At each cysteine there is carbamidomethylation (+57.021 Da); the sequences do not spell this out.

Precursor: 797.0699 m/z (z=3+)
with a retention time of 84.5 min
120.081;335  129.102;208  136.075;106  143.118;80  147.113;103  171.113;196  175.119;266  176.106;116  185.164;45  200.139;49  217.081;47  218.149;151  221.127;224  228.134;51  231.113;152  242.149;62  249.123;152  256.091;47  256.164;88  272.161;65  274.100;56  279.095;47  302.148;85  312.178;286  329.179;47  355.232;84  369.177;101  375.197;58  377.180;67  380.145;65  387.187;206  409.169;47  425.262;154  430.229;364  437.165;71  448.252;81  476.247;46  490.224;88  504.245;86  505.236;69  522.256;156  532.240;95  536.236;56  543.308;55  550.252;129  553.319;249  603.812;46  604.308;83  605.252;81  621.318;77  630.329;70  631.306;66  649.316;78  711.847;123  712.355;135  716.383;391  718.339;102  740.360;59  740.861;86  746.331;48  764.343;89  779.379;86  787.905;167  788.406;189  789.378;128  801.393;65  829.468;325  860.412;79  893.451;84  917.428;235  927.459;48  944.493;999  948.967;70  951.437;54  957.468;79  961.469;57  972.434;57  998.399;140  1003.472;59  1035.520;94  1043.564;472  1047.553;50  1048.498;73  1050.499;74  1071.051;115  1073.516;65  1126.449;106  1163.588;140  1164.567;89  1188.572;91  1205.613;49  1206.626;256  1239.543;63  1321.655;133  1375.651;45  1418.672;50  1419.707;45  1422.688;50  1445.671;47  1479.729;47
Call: FTAGVQALGVKEDGVGAAIDDNNK
ID confidence: secure
Alternatives: none close
Modifications: none | Formula: C102H165N29O37 | Calculated monoisotopic mass: 2388.1921 Da | Precursor mass error: -1.8 ppm | Intensity explained: 27% | Order not shown by the fragments: F1-T2, A7-L8, G9-V10, K11-E12, G14-V15
Explained peaks: y(1) at 147.113; y(3) at 375.197; y(4) at 490.224; y(5) at 605.252; y(6) at 718.339; y(7) at 789.378; y(8) at 860.412; y(9) at 917.428; y(11) at 1073.516; y(12) at 1188.572; y(14) at 1445.671; y(16)^2 at 801.393; y(18)^2 at 893.451; y(19)^2 at 957.468; y(21)^2 at 1035.520; y(22)^2 at 1071.051; b(2) at 249.123; b(4) at 377.180; b(5) at 476.247; b(6) at 604.308; y(1)-H2O at 129.102; y(19)-NH3^2 at 948.967; b(2)-H2O at 231.113; b(3)-H2O at 302.148; a(2) at 221.127; a(5) at 448.252; AGV internal at 228.134; ALG internal at 242.149; AAI internal at 256.164; TAGV internal at 329.179; Imm-F at 120.081
Further peaks fit a co-eluting peptide: LGTDYVDLYQIHR [z=2] - b(2) at 171.113; y(1) at 175.119; b(3) at 272.161; y(2) at 312.178; b(4) at 387.187; y(3) at 425.262; b(5) at 550.252; y(4) at 553.319; b(6) at 649.316; y(5) at 716.383; b(7) at 764.343; y(6) at 829.468; y(7) at 944.493; y(8) at 1043.564; y(9) at 1206.626; y(10) at 1321.655; y(11) at 1422.688

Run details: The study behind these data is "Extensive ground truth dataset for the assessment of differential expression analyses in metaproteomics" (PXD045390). Proteins were subjected to digestion with trypsin. Acquired on Orbitrap Exploris 480 with HCD.